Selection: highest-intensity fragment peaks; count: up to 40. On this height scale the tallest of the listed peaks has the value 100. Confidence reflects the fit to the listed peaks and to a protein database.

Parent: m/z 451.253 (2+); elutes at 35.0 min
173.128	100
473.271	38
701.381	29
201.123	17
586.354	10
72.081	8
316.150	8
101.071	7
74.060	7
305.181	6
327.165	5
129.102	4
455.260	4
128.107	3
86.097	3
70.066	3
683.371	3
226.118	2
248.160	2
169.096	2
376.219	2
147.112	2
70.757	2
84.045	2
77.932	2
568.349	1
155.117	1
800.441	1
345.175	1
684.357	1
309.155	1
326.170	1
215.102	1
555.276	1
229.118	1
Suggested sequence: TVDLPAGTK
ID confidence: high
Chemical formula: C39H68N10O14
Intensity explained: 93%
Backbone bonds with an ion: 8 of 8
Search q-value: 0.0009
Order taken from the database: none
Interpreted peaks:
173.128	100 = a2
473.271	38 = y5
701.381	29 = y7
201.123	17 = b2
586.354	10 = y6
72.081	8 = V immonium
316.150	8 = b3
101.071	7 = ?
74.060	7 = a1
305.181	6 = y3
327.165	5 = int(PAGT)
129.102	4 = y1-H2O
455.260	4 = y5-H2O
128.107	3 = ?
86.097	3 = L/I immonium
70.066	3 = P immonium
683.371	3 = y7-H2O
226.118	2 = int(PAG)
248.160	2 = y2
169.096	2 = int(PA)
376.219	2 = y4
147.112	2 = y1
70.757	2 = ?
84.045	2 = ?
77.932	2 = ?
568.349	1 = y6-H2O
155.117	1 = ?
800.441	1 = y8
345.175	1 = ?
684.357	1 = y7-NH3
309.155	1 = ?
326.170	1 = int(DLP)
215.102	1 = int(VD)
555.276	1 = ?
229.118	1 = int(DL)

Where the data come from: Cleavage enzyme: trypsin. The peptide ions were fragmented by HCD; the mass spectrometer was Q Exactive Plus.